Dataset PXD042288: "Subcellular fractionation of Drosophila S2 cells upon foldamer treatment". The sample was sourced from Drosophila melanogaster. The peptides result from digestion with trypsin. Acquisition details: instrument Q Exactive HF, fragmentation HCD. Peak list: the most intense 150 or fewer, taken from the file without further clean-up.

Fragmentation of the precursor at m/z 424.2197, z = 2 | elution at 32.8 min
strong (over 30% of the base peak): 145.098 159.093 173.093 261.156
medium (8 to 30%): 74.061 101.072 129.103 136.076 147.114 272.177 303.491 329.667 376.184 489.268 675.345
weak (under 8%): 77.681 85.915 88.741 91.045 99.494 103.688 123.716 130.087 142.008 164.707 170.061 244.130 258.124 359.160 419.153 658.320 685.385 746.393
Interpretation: TAWLDNK 99%
Modified residues: none
Calculated mass: 846.4236 Da
Backbone bonds with an ion: 6 of 6
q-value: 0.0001
Precursor neutral mass: 846.425 Da
Order not fixed by the main ion series: none
Assignments:
145.098	a2
159.093	Imm-W
173.093	b2
261.156	y2
489.268	y4
376.184	y3
675.345	y5
74.061	a1
129.103	y1-H2O
329.667	y5-NH3 2+
147.114	y1
359.160	y3-NH3
258.124	AW internal
658.320	y5-NH3
746.393	y6
130.087	y1-NH3
244.130	y2-NH3